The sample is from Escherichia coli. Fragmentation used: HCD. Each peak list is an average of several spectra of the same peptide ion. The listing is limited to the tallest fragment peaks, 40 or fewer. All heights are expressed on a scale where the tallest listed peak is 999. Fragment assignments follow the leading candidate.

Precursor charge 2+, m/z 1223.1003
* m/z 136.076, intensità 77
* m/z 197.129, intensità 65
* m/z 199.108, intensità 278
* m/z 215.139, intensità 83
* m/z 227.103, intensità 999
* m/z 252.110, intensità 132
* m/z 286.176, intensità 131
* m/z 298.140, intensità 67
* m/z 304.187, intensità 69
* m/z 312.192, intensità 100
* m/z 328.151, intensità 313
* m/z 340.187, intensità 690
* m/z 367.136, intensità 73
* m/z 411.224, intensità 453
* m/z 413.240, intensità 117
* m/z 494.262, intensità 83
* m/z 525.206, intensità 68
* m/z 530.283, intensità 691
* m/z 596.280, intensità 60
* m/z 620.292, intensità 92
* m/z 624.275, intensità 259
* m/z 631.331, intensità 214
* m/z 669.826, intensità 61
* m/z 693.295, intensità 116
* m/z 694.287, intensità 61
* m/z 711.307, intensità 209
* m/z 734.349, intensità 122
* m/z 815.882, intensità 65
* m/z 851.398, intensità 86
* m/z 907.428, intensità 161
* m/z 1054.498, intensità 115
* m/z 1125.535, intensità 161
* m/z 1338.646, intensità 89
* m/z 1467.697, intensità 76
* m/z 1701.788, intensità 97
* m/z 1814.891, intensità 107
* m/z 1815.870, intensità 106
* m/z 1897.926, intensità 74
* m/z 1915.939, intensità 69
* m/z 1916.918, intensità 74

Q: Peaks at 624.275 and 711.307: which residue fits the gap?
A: Difference 87.032, in line with serine (S) (residue mass 87.032).

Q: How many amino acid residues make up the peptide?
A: Residues: 24.

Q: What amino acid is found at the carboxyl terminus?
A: Threonine (T).

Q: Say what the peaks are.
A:
304.187  y(3) +IAT
530.283  y(5) +PE
631.331  y(6) +T
252.110  b(2) +NH
367.136  b(3) +D
525.206  b(5) +TG
624.275  b(6) +V
711.307  b(7) +S
907.428  b(9) +PV
1054.498  b(10) +F
1125.535  b(11) +A
620.292  b(13)++ +GG
1338.646  b(14) +V
669.826  b(14)++
1467.697  b(15) +E
734.349  b(15)++
815.882  b(16)++ +Y
1701.788  b(17) +A
851.398  b(17)++
286.176  y(3)-H2O
693.295  b(7)-H2O
694.287  b(7)-NH3
1897.926  b(19)-H2O
596.280  a(6)
197.129  internal PV
199.108  internal TP
215.139  internal IT
227.103  internal PE
312.192  internal ITP
328.151  internal TPE
340.187  internal PEI
411.224  internal PEIA
136.076  immonium Y

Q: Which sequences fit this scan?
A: NHDTGVSPVFAGGVEYAITPEIAT
Estimated probability: 0.99
Runners-up: none found

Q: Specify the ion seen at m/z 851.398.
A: The peak at m/z 851.398 is assigned to b(17)++, which represents the first 17 residues (NHDTGVSPVFAGGVEYA), charge 2+.

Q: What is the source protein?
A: Outer membrane protein A (ompA, P0A910), residues 135 to 158.